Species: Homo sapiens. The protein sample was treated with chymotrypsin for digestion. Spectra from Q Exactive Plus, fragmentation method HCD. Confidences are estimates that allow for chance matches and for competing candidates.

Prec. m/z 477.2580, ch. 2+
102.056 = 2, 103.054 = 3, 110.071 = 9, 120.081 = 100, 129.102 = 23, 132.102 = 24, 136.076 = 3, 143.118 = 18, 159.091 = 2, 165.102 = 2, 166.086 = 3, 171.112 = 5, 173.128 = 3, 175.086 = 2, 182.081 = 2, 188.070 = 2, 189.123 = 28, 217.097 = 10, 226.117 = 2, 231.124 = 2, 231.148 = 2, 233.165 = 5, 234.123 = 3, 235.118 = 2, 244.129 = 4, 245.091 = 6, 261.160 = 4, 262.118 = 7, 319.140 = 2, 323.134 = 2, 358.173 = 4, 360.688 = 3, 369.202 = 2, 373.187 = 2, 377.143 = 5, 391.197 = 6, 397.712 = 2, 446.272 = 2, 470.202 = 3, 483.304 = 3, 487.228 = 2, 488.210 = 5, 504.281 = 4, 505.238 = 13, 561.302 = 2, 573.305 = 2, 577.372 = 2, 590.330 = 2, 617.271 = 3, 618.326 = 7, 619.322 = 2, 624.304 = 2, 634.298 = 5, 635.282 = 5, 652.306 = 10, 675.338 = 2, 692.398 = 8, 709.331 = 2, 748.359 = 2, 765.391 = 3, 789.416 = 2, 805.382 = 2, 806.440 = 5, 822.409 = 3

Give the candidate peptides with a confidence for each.
FNDKFIGL (prob. 99%)

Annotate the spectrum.
120.081: Imm-F, 132.102: y(1), 171.112: y(2)-18, 189.123: y(2), 233.165: internal-FI-28, 234.123: a(2), 244.129: internal-DK, 245.091: b(2)-17, 261.160: internal-FI, 262.118: b(2), 358.173: internal-NDK, 377.143: b(3), 391.197: internal-DKF, 446.272: internal-KFIG, 487.228: b(4)-18, 488.210: b(4)-17, 504.281: internal-DKFI, 505.238: b(4), 577.372: y(5), 634.298: b(5)-18, 635.282: b(5)-17, 652.306: b(5), 692.398: y(6), 748.359: b(6)-17, 765.391: b(6), 789.416: y(7)-17, 805.382: b(7)-17, 806.440: y(7), 822.409: b(7)